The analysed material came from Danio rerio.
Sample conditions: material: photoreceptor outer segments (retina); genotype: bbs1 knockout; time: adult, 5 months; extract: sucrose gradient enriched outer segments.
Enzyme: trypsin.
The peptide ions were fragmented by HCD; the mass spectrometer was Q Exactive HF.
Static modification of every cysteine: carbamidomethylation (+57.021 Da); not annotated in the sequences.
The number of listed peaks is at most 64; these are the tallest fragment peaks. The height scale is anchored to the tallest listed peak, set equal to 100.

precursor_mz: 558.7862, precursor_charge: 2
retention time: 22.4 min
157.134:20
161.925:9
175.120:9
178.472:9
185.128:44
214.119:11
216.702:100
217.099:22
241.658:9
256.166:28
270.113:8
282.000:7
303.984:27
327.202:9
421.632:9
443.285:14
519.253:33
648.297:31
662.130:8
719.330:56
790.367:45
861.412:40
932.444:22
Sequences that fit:
1) LAAAAAEGAESR (0.99)
Modifications: none | Molecular formula: C45H77N15O18 | Calculated mass: 1115.5571 Da | Precursor error: +0.7 ppm | Share of listed intensity explained: 61% | Source protein: Protein phosphatase 1, regulatory (inhibitor) subunit 2 (ppp1r2, Q6P0J0) | Residues: 107-118 | Protein's organism: Danio rerio | Observed mass: 1115.558 Da | Residues the ladder does not order: L1-A2, G8-S11
Annotated peaks:
157.134:20 a2
161.925:9 ?
175.120:9 y1
178.472:9 ?
185.128:44 b2
214.119:11 AAA internal
216.702:100 ?
217.099:22 ?
241.658:9 ?
256.166:28 b3
270.113:8 ?
282.000:7 ?
303.984:27 ?
327.202:9 b4
421.632:9 ?
443.285:14 ?
519.253:33 y5
648.297:31 y6
662.130:8 ?
719.330:56 y7
790.367:45 y8
861.412:40 y9
932.444:22 y10